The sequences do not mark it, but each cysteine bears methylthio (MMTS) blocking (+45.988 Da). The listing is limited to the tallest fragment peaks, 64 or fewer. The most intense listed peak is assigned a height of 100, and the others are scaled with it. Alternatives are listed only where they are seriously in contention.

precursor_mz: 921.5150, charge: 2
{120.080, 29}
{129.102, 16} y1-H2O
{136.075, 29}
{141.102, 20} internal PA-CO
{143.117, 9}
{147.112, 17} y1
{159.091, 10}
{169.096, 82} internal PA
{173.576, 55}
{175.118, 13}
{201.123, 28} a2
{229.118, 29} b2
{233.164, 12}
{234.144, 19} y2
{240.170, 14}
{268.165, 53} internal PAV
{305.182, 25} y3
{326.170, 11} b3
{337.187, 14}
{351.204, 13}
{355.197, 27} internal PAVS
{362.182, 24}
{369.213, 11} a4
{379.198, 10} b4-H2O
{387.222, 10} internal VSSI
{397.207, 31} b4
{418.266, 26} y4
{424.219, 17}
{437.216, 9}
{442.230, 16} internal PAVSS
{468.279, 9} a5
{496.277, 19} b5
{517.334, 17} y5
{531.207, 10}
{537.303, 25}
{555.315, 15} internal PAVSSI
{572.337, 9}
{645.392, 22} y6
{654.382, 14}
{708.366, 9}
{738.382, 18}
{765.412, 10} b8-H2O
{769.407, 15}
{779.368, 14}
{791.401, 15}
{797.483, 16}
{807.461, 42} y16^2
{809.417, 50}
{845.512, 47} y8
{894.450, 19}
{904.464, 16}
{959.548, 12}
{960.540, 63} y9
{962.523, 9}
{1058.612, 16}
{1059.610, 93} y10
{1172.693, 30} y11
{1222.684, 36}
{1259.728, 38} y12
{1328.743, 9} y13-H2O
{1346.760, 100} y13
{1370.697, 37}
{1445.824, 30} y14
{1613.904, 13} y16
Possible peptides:
  VEPAVSSIVN[Deamidated]SIQVLASK 0.99
Modifications: deamidation on N10
Cleavages seen: 15 of 17
Source protein: Ribosome-binding protein 1 (Rrbp1, Q99PL5)
Stretches of unproven order: V1-E2, S11-I12

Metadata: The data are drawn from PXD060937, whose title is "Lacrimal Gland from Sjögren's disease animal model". The sample comes from Mus musculus. Recorded for this sample: material: lacrimal gland; strain: NOR/LtJ (NOD-derived); health: Sjögren's disease model (dry eye); time: 38 weeks of age; extract: urea lysate, S-Trap tryptic digest. Proteins were proteolysed with trypsin. The instrument was Orbitrap Fusion ETD, and the fragmentation method was HCD.